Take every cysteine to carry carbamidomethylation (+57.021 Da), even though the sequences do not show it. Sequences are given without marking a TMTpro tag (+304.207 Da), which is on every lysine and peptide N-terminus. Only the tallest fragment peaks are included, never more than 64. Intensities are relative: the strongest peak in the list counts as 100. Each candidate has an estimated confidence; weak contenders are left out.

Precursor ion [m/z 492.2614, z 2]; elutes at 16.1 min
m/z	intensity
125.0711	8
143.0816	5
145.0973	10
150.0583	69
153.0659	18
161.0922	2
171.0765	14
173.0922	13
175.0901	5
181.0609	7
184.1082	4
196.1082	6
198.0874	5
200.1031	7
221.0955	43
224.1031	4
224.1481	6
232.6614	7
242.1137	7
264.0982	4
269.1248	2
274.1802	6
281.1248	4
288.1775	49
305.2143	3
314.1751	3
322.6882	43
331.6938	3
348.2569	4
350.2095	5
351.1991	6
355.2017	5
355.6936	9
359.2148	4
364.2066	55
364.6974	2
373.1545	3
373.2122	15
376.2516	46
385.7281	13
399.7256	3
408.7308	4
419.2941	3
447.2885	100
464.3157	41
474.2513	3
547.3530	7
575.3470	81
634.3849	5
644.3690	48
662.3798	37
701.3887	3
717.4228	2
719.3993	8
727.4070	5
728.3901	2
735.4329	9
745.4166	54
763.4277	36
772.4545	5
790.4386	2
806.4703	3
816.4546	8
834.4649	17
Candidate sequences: {"AAQSTAM": "99%"}
Mass error: +0.4 ppm | Explained intensity: 60% | Protein match: Vesicle-fusing ATPase (Nsf, P46460) | Residues: 447-453 | Protein's organism: Mus musculus | Termini: one end was not made by the enzyme | Residues whose order the peaks leave open: none
Fragment assignments:
145.10: int. TA-CO
150.06: y1
173.09: int. TA
200.10: int. AQ
221.10: y2
305.21: whole tag
348.26: a1
376.25: b1
419.29: a2
447.29: b2
547.35: a3
575.35: b3
634.38: a4
644.37: b4-H2O
662.38: b4
735.43: a5
745.42: b5-H2O
763.43: b5
806.47: a6
816.45: b6-H2O
834.46: b6

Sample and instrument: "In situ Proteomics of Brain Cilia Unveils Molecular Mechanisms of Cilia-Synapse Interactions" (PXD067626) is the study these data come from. The sample originates from Mus musculus. Conditions of this sample: extract: streptavidin-enriched biotinylated proteins; fraction: fraction 3. For digestion, trypsin was used. The fragmentation method was HCD.